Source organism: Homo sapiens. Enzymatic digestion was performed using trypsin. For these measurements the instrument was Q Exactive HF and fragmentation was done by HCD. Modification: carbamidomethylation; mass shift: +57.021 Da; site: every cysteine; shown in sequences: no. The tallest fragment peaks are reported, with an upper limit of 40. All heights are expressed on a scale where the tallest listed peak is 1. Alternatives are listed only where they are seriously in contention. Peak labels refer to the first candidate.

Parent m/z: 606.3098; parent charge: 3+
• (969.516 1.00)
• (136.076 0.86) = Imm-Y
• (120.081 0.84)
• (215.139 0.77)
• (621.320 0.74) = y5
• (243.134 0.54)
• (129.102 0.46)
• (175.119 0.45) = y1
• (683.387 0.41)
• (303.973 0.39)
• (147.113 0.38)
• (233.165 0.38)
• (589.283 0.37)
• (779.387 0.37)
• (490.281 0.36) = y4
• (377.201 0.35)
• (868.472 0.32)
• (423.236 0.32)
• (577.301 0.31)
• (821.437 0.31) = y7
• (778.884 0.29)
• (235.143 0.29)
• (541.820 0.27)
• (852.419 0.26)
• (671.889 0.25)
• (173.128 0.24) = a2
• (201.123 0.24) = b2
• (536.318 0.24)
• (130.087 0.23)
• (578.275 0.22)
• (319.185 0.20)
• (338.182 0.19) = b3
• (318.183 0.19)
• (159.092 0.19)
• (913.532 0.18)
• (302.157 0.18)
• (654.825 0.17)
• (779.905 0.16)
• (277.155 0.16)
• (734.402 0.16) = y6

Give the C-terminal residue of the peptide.
The residue is arginine (R).

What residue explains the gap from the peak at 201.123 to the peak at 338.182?
The observed gap, 137.059, agrees with the residue mass of histidine (H), 137.059.

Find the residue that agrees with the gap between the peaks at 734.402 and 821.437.
Taking the difference yields 87.035, in agreement with serine (S), residue mass 87.032.

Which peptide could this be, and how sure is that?
SIHYPPETASIMLMAR, 99%
Probable second peptide in the scan: LETGQFLTFR/2 at m/z 606.33, with b2 = 243.134, y3 = 423.236, y4 = 536.318, y5 = 683.387, y7 = 868.472, y8 = 969.516